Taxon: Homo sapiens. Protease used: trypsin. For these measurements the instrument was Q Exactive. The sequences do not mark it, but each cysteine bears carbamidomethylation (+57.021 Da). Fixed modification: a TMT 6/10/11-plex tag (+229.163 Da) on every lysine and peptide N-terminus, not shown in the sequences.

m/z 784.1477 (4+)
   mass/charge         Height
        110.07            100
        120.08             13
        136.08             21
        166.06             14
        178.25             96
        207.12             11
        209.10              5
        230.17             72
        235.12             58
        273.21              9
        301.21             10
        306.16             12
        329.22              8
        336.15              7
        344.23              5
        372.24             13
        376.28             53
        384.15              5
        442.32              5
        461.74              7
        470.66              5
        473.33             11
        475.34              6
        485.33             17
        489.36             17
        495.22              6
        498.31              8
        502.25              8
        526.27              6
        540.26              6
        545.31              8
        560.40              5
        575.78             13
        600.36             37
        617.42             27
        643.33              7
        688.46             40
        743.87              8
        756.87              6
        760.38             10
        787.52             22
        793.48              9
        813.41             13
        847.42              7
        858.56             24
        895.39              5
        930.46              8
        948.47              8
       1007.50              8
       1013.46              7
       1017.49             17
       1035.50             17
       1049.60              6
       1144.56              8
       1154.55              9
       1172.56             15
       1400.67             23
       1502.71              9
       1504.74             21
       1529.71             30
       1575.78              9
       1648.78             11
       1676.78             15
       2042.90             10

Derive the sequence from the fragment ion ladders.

Converting the precursor at m/z 784.1477 (4+) to neutral mass gives 3132.562 Da.

The y series goes from the C-terminus, and its starting value is water plus a proton (19.018):
y1 376.28: +357.26 = K(+229.16)
y2 489.36: +113.08 = L/I
y3 560.40: +71.04 = A
y4 617.42: +57.02 = G
y5 688.46: +71.04 = A
y6 787.52: +99.06 = V
y7 858.56: +71.04 = A
How far from the last y ion to MH+? 2275.01 = a stretch of undetermined residues

The b ladder begins at 1.007 (a proton) and is read from the N-terminus:
b1 301.21: +300.20 = A with the terminal +229.16
b2 372.24: +71.03 = A
b3 485.33: +113.09 = L/I
b4 600.36: +115.03 = D
b5 760.38: +160.02 = C(+57.02)
b6 847.42: +87.04 = S
b7 948.47: +101.05 = T
b8 1035.50: +87.03 = S
b9 1172.56: +137.06 = H
b11 1400.67: +228.11 = a gap, perhaps D + L/I, or E + V, or M + P
b12 1529.71: +129.04 = E
b13 1676.78: +147.07 = F

Between the cleavages of b 1676.78 and y 858.56, by the precursor mass: 599.24 = a stretch of undetermined residues

So far the sequence reads AALDCSTSH[228.11]EF[599.24]AVAGALK, with masses in place of the unread parts. L = Leu or Ile.

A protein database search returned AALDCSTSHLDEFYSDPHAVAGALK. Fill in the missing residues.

LD weighs 228.111, for the gap of 228.11.
YSDPH weighs 599.234, for the gap of 599.24.
The peptide's calculated mass is 3132.559 Da.

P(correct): 0.99
Matched peaks: 110.07 (imm. H), 230.17 (intact tag), 235.12 (PH internal), 376.28 (y1+), 688.46 (y5+), 600.36 (b4+), 1529.71 (b12+), 617.42 (y4+), 858.56 (y7+), 1400.67 (b11+), 787.52 (y6+), 136.08 (imm. Y), 489.36 (y2+), 485.33 (b3+), 1035.50 (b8+), 1017.49 (b8-H2O+), 1676.78 (b13+), 1172.56 (b9+), 372.24 (b2+), 120.08 (imm. F), 306.16 (PHA internal), 1648.78 (a13+), 207.12 (PH-CO internal), 301.21 (b1+), 760.38 (b5+), 273.21 (a1+), 1154.55 (b9-H2O+), 930.46 (b7-H2O+), 1144.56 (a9+), 1007.50 (a8+), 498.31 (y8++), 948.47 (b7+), 847.42 (b6+), 643.33 (b10++), 495.22 (HLDE internal), 209.10 (HA internal), 560.40 (y3+)